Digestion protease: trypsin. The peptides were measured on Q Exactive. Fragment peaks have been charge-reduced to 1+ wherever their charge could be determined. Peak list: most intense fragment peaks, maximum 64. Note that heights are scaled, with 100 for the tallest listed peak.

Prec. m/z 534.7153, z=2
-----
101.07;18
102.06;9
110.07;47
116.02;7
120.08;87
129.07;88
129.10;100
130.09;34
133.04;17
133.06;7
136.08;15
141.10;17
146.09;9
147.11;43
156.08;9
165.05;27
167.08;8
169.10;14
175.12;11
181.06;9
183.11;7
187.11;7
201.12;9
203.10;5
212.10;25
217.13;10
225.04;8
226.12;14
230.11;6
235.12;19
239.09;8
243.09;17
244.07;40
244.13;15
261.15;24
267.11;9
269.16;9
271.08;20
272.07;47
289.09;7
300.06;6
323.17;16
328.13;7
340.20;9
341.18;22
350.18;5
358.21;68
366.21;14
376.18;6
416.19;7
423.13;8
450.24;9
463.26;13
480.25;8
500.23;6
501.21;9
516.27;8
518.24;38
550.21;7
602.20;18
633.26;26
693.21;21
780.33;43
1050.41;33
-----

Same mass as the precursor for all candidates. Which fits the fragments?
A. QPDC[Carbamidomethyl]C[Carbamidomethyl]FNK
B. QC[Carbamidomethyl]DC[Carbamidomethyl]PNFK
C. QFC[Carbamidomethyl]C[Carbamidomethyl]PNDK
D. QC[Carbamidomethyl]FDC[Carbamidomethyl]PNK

Answer: D

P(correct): 99%
Labelled peaks:
| m/z | ion |
|---|---|
| 129.10 | y1-H2O+ |
| 120.08 | imm. F |
| 358.21 | y3+ |
| 272.07 | b2-NH3+ |
| 147.11 | y1+ |
| 780.33 | y6+ |
| 518.24 | y4+ |
| 130.09 | y1-NH3+ |
| 633.26 | y5+ |
| 212.10 | internal-PN |
| 261.15 | y2+ |
| 341.18 | y3-NH3+ |
| 693.21 | b5-H2O+ |
| 271.08 | b2-H2O+ |
| 101.07 | a1+ |
| 133.04 | imm. C(cam) |
| 244.13 | y2-NH3+ |
| 501.21 | y4-NH3+ |
| 340.20 | y3-H2O+ |
| 423.13 | internal-C[Carbamidomethyl]FD |
| 289.09 | b2+ |
| 500.23 | y4-H2O+ |